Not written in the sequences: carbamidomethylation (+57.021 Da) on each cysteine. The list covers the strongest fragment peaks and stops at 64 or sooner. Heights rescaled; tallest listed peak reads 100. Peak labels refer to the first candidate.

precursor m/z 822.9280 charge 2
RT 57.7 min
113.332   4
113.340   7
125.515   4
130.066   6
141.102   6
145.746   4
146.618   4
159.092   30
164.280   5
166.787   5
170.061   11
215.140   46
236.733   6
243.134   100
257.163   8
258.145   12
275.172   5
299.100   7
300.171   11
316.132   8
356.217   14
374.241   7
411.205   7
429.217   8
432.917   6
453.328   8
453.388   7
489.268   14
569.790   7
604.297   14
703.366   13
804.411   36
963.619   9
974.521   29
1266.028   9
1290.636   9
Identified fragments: 159.092 immonium W, 215.140 a2+, 243.134 b2+, 257.163 y2-H2O+, 258.145 y2-NH3+, 275.172 y2+, 300.171 int LW, 316.132 int WE, 356.217 b3+, 374.241 y3+, 411.205 int ELW-H2O, 429.217 int ELW, 489.268 y4+, 604.297 y5+, 703.366 y6+, 804.411 y7+, 974.521 y9+
Match: IELWEGLTVDDVQK, probability 0.99
Modified residues: none
Intensity explained: 75%
Bond coverage: 9 of 13
Protein: Succinyl-CoA:3-ketoacid coenzyme A transferase 1, mitochondrial (OXCT1, P55809)
Location: 487-500
Species: Homo sapiens
Neutral mass: 1643.841 Da
Residues the ladder does not order: I1-E2, W4-E5, G6-L7, Q13-K14

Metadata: Species: Homo sapiens. Fragmentation: HCD.